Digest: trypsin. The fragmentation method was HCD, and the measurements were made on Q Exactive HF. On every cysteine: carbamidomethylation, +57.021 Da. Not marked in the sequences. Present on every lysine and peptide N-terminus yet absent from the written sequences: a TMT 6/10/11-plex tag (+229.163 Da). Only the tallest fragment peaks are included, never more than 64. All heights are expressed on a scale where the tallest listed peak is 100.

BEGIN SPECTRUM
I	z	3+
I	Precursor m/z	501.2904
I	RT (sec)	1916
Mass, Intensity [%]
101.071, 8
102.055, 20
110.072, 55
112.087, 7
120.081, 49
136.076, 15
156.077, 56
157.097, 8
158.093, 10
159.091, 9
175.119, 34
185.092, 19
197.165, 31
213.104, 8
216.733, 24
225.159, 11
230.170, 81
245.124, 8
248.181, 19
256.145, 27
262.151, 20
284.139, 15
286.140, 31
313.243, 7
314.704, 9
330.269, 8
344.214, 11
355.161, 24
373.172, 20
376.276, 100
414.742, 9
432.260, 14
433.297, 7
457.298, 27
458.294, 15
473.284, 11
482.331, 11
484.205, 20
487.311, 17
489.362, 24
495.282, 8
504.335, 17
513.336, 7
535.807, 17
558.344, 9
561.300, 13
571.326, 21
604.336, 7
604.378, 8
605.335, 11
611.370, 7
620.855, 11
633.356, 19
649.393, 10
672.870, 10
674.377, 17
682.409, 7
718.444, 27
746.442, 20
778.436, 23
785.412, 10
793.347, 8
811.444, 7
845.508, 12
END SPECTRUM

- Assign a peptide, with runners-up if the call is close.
  RLEAELEAVSR
How sure: 99%

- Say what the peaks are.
  * 175.119 = y1
* 262.151 = y2
* 432.260 = y4
* 561.300 = y5
* 674.377 = y6
* 314.704 = b3++
* 414.742 = b5++
* 535.807 = b7++
* 571.326 = b8++
* 620.855 = b9++
* 158.093 = y1-NH3
* 245.124 = y2-NH3
* 785.412 = y7-H2O
* 482.331 = b2-NH3
* 611.370 = b3-NH3
* 682.409 = b4-NH3
* 811.444 = b5-NH3
* 495.282 = parent-H2O+++
* 102.055 = immonium E
* 112.087 = immonium R-NH3
* 230.170 = cleaved tag

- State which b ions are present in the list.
  b3, b5, b7, b8 and b9.

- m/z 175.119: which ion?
  You are looking at y1 at m/z 175.119, which corresponds to the last residue (R), charge 1+.

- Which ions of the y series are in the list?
  y1, y2, y4, y5 and y6.